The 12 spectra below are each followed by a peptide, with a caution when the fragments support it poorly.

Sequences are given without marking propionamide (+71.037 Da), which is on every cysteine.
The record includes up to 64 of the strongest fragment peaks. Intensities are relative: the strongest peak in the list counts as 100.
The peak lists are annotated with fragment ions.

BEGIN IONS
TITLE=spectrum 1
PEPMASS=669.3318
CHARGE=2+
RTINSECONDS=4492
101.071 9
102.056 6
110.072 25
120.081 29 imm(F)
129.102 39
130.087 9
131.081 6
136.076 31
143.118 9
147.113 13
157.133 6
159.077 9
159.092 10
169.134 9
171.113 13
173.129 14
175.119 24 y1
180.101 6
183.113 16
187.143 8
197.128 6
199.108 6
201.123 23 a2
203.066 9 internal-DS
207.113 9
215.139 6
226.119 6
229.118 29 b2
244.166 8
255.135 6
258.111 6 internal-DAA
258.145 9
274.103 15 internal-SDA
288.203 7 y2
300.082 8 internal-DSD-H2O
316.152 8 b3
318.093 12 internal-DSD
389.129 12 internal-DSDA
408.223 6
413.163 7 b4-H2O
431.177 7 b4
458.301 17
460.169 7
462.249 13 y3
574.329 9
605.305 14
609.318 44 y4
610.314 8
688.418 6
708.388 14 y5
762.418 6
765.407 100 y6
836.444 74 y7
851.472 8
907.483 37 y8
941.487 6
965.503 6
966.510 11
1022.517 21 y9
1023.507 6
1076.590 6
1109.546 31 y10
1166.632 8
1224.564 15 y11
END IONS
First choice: LDSDAAGVFCIR
Confidence: 99%
Elemental formula: C57H92N16O19S | Monoisotopic mass: 1336.6445 Da | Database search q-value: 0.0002 | Protein match: DNA-directed RNA polymerase I subunit RPA43 (POLR1F, Q3B726) | Protein positions: 184-195 | Species: Homo sapiens

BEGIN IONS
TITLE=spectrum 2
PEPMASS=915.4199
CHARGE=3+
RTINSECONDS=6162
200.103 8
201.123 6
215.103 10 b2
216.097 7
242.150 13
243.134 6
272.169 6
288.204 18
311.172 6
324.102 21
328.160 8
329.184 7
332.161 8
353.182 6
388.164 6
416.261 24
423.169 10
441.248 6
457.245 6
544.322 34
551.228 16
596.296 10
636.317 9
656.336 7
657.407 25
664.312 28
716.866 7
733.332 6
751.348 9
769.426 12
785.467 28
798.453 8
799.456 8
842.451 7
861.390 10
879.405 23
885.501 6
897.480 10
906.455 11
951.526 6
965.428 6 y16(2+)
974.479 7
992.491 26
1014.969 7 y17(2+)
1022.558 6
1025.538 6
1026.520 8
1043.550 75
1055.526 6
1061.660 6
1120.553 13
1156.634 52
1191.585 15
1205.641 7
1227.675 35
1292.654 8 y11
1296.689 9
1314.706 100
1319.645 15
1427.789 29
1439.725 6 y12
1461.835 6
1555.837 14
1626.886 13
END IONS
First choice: DVLDCVVDEMDFSTMELDEALRK
Confidence: 90%
Elemental formula: C115H186N28O43S3 | Monoisotopic mass: 2743.2391 Da | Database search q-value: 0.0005 | Protein match: IQ motif and SEC7 domain-containing protein 1 (IQSEC1, Q6DN90) | Protein positions: 588-610 | Species: Homo sapiens

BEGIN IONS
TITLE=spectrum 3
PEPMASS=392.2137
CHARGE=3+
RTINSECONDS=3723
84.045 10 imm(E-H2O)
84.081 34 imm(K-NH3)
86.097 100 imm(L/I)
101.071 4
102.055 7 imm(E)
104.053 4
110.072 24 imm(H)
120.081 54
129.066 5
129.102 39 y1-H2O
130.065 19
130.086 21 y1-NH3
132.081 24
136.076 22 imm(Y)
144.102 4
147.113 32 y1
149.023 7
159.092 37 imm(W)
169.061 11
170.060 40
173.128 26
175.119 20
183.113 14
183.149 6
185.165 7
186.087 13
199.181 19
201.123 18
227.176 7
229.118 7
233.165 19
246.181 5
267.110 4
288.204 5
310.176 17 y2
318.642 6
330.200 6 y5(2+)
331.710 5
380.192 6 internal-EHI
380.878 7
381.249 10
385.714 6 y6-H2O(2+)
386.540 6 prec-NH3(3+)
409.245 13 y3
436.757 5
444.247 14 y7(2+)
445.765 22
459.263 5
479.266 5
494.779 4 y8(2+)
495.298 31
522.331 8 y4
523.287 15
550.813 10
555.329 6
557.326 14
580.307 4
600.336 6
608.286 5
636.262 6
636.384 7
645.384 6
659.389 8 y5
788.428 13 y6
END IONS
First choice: WTVEHIVYK
Confidence: 99%
Elemental formula: C57H83N13O14 | Monoisotopic mass: 1173.6182 Da | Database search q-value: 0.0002 | Protein match: DNA mismatch repair protein Mlh1 (MLH1, P40692) | Protein positions: 714-722 | Species: Homo sapiens

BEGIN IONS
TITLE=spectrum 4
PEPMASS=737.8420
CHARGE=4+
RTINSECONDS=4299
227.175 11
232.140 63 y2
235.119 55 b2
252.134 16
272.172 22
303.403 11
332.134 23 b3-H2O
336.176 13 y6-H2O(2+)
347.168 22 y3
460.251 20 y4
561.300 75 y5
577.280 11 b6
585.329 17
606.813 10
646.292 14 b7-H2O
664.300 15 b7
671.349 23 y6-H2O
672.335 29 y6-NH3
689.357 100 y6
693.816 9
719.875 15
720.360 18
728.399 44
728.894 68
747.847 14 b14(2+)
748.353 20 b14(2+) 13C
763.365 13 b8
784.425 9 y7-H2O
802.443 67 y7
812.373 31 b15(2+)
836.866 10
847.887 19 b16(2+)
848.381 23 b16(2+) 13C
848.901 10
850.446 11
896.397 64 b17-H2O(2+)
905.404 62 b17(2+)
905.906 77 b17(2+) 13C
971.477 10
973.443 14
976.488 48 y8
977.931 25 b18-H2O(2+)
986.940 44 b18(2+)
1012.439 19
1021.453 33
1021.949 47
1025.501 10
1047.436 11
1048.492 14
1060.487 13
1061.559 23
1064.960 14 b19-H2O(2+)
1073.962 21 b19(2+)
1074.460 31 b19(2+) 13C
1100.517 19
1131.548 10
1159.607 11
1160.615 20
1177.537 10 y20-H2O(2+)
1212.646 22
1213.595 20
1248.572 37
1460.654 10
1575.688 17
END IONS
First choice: HPDGVASVSFRDPEEADYCIQTLDGR
Confidence: 99%
Elemental formula: C125H190N36O45S | Monoisotopic mass: 2947.3406 Da | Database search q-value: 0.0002 | Protein match: 17S U2 SnRNP complex component HTATSF1 (HTATSF1, O43719) | Protein positions: 310-335 | Species: Homo sapiens

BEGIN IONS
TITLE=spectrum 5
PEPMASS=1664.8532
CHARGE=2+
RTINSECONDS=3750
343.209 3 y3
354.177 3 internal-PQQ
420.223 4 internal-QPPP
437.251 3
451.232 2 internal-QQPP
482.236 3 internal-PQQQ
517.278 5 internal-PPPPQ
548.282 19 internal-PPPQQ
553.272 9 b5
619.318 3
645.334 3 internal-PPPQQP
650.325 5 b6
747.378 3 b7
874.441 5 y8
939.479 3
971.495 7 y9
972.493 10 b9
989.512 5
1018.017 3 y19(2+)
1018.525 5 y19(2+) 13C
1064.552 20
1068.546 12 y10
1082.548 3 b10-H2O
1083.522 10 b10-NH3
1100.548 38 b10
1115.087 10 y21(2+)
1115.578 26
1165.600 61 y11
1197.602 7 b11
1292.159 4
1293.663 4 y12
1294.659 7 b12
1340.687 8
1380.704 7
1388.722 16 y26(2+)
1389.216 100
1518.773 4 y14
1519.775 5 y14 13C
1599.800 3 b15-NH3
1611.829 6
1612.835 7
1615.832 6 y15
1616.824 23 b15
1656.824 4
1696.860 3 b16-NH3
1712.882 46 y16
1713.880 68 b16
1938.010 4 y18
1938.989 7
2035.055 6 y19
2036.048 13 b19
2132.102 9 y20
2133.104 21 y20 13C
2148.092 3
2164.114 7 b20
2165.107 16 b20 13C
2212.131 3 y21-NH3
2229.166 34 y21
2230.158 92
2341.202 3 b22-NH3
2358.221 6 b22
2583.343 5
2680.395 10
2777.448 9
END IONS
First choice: APQQQPPPQQPPPPQPPPQQPPPPPSYSPAR
Confidence: 80%
Runners-up: PAQQQPPPQQPPPPQPPPQQPPPPPSYSPAR (confidence 15%)

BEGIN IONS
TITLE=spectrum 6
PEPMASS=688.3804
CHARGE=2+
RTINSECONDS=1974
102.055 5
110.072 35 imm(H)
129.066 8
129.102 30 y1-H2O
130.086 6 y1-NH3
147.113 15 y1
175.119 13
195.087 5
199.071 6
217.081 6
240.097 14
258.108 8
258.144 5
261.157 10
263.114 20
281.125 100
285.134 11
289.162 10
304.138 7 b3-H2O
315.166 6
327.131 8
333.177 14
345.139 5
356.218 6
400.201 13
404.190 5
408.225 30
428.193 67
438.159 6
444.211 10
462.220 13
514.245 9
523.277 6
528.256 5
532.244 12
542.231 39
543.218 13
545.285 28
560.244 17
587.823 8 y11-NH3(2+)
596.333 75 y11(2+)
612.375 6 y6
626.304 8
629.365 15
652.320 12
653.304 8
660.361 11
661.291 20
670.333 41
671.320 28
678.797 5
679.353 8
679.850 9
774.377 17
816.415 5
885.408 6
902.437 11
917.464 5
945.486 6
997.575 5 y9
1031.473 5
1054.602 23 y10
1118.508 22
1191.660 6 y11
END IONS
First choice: SPHGQTRPPASLK
Confidence: 90%
Elemental formula: C59H98N20O18 | Monoisotopic mass: 1374.7368 Da | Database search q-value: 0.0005 | Protein match: Protein ECT2 (ECT2, Q9H8V3) | Protein positions: 716-728 | Species: Homo sapiens

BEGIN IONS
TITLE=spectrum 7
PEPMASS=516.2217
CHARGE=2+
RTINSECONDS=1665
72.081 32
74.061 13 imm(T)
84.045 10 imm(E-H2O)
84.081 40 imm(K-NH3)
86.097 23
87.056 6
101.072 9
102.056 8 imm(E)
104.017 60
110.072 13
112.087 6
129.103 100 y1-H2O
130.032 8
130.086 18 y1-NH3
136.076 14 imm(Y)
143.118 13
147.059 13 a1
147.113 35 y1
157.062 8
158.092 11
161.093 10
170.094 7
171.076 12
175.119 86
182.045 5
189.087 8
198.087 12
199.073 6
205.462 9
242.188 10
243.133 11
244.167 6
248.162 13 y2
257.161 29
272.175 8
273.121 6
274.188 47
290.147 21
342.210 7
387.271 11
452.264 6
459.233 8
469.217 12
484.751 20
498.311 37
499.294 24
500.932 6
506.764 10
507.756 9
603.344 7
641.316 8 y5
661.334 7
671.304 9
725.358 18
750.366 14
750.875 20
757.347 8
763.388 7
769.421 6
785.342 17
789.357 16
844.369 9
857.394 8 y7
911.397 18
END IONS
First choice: CSETYETK
Confidence: 90%
Elemental formula: C42H66N10O18S | Monoisotopic mass: 1030.4277 Da | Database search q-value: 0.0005

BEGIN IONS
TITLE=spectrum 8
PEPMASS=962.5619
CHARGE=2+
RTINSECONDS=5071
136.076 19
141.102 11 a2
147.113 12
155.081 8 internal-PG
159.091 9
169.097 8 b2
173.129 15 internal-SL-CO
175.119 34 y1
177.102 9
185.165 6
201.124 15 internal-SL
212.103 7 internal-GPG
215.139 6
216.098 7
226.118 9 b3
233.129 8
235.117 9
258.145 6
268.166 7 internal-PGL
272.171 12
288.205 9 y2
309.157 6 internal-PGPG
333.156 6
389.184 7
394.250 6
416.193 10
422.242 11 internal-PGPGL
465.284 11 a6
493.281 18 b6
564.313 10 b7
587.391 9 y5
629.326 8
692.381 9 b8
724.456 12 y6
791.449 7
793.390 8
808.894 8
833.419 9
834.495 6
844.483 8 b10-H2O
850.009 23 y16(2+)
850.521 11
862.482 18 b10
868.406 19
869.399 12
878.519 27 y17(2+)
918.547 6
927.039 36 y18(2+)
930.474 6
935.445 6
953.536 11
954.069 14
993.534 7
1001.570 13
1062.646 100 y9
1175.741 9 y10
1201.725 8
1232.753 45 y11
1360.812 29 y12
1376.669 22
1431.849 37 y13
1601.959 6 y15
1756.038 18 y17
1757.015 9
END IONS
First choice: APGPGLAQGLPQLHSLVLR
Confidence: 99%
Elemental formula: C87H146N26O23 | Monoisotopic mass: 1923.1054 Da | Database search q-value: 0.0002 | Protein match: Leucine-rich repeat-containing protein 47 (LRRC47, Q8N1G4) | Protein positions: 65-83 | Species: Homo sapiens

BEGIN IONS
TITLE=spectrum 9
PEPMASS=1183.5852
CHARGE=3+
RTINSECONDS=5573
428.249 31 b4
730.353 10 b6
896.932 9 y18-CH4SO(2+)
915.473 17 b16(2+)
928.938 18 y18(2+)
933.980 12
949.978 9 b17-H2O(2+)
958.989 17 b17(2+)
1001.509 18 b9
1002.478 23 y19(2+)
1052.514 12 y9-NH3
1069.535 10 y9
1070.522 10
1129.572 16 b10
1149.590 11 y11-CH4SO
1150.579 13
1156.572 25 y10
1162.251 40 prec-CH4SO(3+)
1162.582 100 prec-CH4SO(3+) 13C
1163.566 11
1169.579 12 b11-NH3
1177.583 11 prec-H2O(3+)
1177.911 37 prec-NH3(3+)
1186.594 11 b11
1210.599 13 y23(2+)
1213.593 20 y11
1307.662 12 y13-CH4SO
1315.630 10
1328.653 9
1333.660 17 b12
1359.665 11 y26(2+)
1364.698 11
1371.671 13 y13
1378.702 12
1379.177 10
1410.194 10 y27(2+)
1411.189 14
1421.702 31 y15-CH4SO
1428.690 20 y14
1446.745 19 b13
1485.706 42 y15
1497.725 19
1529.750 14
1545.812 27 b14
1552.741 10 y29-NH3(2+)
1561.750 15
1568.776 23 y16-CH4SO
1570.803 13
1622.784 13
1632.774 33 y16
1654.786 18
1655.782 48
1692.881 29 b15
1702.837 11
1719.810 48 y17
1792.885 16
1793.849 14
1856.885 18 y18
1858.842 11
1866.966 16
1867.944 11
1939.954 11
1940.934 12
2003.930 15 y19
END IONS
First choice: KLADQCTGLQGFLVFHSFGGGTGSGFTSLLM(+15.99)ER
Confidence: 99%
Elemental formula: C157H242N42O48S2 | Monoisotopic mass: 3547.7228 Da | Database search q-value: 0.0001

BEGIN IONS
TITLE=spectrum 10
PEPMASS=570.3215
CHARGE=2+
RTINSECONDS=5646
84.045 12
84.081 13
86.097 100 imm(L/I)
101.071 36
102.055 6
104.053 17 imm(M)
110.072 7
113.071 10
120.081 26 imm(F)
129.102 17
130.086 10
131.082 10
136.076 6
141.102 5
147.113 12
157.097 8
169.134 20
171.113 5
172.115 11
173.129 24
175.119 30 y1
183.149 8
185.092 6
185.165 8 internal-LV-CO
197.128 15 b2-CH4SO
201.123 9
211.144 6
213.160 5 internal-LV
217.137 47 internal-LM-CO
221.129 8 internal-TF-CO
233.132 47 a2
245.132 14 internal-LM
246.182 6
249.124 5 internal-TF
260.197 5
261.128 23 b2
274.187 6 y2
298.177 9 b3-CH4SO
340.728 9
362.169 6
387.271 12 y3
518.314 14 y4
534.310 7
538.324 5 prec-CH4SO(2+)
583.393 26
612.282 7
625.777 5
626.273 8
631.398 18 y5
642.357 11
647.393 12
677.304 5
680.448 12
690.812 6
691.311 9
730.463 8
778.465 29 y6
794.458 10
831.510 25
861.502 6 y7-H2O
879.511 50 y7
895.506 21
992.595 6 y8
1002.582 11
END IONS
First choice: M(+15.99)LTFLMLVR
Confidence: 99%
Elemental formula: C52H90N12O12S2 | Monoisotopic mass: 1138.6243 Da | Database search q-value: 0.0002 | Protein match: Cullin-associated NEDD8-dissociated protein 1 (CAND1, Q86VP6) | Protein positions: 1121-1129 | Species: Homo sapiens

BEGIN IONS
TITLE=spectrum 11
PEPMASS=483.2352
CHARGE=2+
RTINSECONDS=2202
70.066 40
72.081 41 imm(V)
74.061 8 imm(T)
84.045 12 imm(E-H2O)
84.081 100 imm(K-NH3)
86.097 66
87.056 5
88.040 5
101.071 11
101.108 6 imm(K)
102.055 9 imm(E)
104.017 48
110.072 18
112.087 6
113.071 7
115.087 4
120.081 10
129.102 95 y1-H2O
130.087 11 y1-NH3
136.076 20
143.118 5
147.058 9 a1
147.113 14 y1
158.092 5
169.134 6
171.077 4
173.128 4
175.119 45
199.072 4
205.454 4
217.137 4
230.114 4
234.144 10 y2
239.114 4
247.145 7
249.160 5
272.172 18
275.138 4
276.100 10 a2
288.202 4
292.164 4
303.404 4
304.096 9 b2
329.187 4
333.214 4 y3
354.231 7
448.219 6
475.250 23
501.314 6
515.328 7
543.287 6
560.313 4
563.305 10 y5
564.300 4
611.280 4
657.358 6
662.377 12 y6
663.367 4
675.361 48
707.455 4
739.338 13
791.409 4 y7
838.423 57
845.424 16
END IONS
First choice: CEVTEVSK
Confidence: 90%
Elemental formula: C39H68N10O16S | Monoisotopic mass: 964.4535 Da | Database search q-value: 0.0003 | Protein match: Activator of 90 kDa heat shock protein ATPase homolog 1 (AHSA1, O95433) | Protein positions: 56-63 | Species: Homo sapiens

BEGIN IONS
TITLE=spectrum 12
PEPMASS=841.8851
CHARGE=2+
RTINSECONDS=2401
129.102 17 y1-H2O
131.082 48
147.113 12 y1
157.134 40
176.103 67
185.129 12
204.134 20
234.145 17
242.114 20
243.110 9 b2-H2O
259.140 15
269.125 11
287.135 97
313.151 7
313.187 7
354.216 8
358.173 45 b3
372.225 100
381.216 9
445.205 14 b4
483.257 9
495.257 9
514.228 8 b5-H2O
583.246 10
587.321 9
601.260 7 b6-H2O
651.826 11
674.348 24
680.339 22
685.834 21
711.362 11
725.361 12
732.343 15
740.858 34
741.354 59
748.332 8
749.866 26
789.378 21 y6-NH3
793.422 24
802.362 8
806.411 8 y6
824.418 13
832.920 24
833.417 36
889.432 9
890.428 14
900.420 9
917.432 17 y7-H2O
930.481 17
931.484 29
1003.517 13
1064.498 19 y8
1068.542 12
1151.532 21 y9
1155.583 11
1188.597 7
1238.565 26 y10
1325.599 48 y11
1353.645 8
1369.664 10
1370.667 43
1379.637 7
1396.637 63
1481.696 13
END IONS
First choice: YPPSSSEECEDIKK
Confidence: 90%
Elemental formula: C71H111N17O28S | Monoisotopic mass: 1681.7505 Da | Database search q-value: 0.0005 | Protein match: Polyamine-modulated factor 1-binding protein 1 (PMFBP1, Q8TBY8) | Protein positions: 293-306 | Species: Homo sapiens

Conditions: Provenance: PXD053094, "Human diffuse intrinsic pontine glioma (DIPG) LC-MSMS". Species sampled: Homo sapiens. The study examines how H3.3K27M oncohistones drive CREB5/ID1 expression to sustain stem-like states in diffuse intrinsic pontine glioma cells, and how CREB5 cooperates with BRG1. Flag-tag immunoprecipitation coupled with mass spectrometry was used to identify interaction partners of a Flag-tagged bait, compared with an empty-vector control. Whole-cell lysates of DIPG cells immunoprecipitated with anti-Flag affinity gel, eluates run on SDS-PAGE, Coomassie-stained bands excised, in-gel digested and analysed by LC-MS/MS on a Q Exactive HF; database search against human UniProt at 1% FDR. Conditions of this sample: material: anti-Flag immunoprecipitate from whole-cell lysate; extract: Flag affinity pull-down, SDS-PAGE gel bands. The digesting enzyme was trypsin. Acquisition details: instrument Q Exactive HF, fragmentation HCD.